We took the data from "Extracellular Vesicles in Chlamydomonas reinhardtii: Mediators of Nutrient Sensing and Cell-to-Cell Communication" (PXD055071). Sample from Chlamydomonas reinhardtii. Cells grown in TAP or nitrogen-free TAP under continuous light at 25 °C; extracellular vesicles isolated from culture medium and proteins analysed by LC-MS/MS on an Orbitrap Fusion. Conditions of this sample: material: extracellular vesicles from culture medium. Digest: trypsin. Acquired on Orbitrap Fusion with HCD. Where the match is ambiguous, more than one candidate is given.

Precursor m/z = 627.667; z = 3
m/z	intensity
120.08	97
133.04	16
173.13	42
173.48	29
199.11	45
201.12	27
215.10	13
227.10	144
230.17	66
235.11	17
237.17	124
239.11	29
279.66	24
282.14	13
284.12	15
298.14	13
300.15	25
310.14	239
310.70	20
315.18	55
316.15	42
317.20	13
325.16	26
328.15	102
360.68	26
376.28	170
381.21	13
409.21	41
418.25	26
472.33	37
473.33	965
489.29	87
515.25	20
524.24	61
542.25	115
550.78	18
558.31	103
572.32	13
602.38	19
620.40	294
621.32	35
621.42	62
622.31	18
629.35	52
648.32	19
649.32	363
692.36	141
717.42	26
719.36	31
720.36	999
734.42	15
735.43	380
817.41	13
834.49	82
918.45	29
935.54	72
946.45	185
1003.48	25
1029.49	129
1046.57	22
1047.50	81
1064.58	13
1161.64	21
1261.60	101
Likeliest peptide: (tmt)-STAC(cam)APETVDFPK(tmt)
Assignment confidence: secure
Runners-up: none close
Formula: C77[13C]8H135N17[15N]2O26S
Explained intensity: 87%
Bond coverage: 12 of 12
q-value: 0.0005
Residues whose order the peaks leave open: none
Fragment assignments: 120.08 = imm(F) | 133.04 = imm(C(cam)) | 173.13 = internal TV-CO | 199.11 = internal PE-CO | 201.12 = internal TV | 215.10 = internal VD | 227.10 = internal PE | 230.17 = intact tag | 237.17 = y2++ | 298.14 = internal APE | 310.14 = internal PET-H2O | 310.70 = y3++ | 316.15 = internal TVD | 317.20 = b1 | 328.15 = internal PET | 376.28 = y1 | 418.25 = b2 | 473.33 = y2 | 489.29 = b3 | 542.25 = internal PETVD | 572.32 = y8-H2O++ | 620.40 = y3 | 649.32 = b4 | 692.36 = a5 | 717.42 = y4-H2O | 720.36 = b5 | 735.43 = y4 | 817.41 = b6 | 834.49 = y5 | 918.45 = a7 | 935.54 = y6 | 946.45 = b7 | 1029.49 = b8-H2O | 1046.57 = y7-H2O | 1047.50 = b8 | 1064.58 = y7 | 1161.64 = y8 | 1261.60 = b10